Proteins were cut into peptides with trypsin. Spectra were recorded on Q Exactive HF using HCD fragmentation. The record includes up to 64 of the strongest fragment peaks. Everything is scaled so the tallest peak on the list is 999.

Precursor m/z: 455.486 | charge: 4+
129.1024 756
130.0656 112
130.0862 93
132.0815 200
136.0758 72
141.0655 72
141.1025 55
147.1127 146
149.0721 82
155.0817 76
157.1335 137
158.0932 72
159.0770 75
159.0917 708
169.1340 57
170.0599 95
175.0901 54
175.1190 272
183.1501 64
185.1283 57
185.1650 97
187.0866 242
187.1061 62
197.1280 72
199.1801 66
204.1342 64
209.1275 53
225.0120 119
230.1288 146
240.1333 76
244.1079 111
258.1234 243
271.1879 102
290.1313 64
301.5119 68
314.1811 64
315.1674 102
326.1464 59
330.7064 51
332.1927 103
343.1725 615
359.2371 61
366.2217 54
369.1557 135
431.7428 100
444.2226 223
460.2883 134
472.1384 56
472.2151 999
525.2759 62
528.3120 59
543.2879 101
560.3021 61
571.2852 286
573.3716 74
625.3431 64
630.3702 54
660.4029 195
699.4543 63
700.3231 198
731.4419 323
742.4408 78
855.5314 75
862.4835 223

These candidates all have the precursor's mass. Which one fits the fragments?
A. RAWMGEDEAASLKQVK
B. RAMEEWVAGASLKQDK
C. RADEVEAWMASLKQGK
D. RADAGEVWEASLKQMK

Answer: C, RADEVEAWMASLKQGK. Matched fragment ions of the b and y series: 1 for A, 1 for B, 16 for C and 2 for D.

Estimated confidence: confident
Identified fragments: y(1)-18 (129.1024); y(1)-17 (130.0862); int(AS-18) (141.0655); y(1) (147.1127); int(AS) (159.0770); imm. W (159.0917); y(2)-17 (187.1061); y(2) (204.1342); int(AW-28) (230.1288); int(AW) (258.1234); y(3)-18 (314.1811); y(3)-17 (315.1674); b(3)-17 (326.1464); y(6)^2+ (330.7064); y(3) (332.1927); b(3) (343.1725); y(7)^2+ (366.2217); y(8)^2+ (431.7428); a(4) (444.2226); y(4) (460.2883); b(4) (472.2151); a(5) (543.2879); y(10)^2+ (560.3021); b(5) (571.2852); y(5) (573.3716); y(6) (660.4029); b(6) (700.3231); y(7) (731.4419); y(8) (862.4835)